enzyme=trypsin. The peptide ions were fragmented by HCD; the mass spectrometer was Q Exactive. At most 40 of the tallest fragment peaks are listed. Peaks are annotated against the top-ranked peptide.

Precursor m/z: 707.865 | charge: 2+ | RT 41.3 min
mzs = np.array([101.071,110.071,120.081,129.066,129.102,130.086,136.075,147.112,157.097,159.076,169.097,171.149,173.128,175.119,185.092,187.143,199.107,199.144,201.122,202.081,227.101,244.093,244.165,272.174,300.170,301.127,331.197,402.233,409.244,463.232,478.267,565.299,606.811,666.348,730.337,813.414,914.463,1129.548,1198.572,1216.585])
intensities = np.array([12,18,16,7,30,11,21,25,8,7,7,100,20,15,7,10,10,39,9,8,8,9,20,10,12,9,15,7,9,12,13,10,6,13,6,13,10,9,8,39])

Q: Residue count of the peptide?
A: A total of 14 residues.

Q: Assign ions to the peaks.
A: 147.112 y1 +K | 244.165 y2 +P | 331.197 y3 +S | 402.233 y4 +A | 565.299 y5 +Y | 666.348 y6 +T | 813.414 y7 +F | 914.463 y8 +T | 1129.548 y11 +GGT | 1216.585 y12 +S | 199.144 b2 +VV | 129.102 y1-H2O | 130.086 y1-NH3 | 1198.572 y12-H2O | 171.149 a2 | 157.097 internal-SP-CO | 159.076 internal-GT | 185.092 internal-SP | 202.081 internal-SGG | 120.081 F immonium | 136.075 Y immonium

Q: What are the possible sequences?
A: VVSGGTTFTYASPK
Estimated probability: 0.99

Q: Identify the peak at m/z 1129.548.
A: m/z 1129.548 is labelled y11, which refers to the last 11 residues (GGTTFTYASPK), charge 1+.

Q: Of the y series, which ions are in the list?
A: y1, y2, y3, y4, y5, y6, y7, y8, y11 and y12.

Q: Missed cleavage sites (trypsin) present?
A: No.